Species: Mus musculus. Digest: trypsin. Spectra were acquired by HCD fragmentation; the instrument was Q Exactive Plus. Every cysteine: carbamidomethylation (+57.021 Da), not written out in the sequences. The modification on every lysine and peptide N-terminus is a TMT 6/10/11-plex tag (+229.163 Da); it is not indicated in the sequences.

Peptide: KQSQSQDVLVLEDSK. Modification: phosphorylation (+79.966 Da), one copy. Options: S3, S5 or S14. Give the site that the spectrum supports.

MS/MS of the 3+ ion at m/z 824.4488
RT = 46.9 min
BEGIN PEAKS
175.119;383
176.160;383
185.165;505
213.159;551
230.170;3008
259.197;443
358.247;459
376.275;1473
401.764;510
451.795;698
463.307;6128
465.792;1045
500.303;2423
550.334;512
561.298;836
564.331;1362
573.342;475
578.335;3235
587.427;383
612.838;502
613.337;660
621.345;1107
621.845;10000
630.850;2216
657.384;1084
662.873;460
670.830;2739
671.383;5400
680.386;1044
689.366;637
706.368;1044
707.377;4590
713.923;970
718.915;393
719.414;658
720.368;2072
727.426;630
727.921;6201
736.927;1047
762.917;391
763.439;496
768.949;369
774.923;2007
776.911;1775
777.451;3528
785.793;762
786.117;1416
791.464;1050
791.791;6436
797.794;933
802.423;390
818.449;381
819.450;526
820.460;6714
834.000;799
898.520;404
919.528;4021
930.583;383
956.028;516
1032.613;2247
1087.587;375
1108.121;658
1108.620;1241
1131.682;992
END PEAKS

The modification is placed on S5, which gives KQSQS[+79.9663]QDVLVLEDSK. When tested against b3++ at 401.764, b4++ at 465.792 and b4+ at 930.583, the placement at S5 holds and the placement at S3 does not. Looking at y2+ at 463.307, y4+ at 707.377 and y5+ at 820.460, the match is with S5, not with S14.

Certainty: 0.99
Annotated peaks: 185.17 is internal VL-CO; 213.16 is internal VL; 230.17 is tag ion; 358.25 is b2++; 376.28 is y1+; 401.76 is b3++; 463.31 is y2+; 465.79 is b4++; 500.30 is b5-H3PO4++; 564.33 is b6-H3PO4++; 578.34 is y3+; 587.43 is b1+; 621.85 is b7-H3PO4++; 670.83 is b7++; 671.38 is b8-H3PO4++; 689.37 is y4-H2O+; 707.38 is y4+; 720.37 is b8++; 727.92 is b9-H3PO4++; 776.91 is b9++; 777.45 is b10-H3PO4++; 791.79 is parent-H3PO4+++; 818.45 is parent-H2O+++; 820.46 is y5+; 834.00 is b11-H3PO4++; 898.52 is b12-H3PO4++; 919.53 is y6+; 930.58 is b4+; 956.03 is b13-H3PO4++; 1032.61 is y7+; 1131.68 is y8+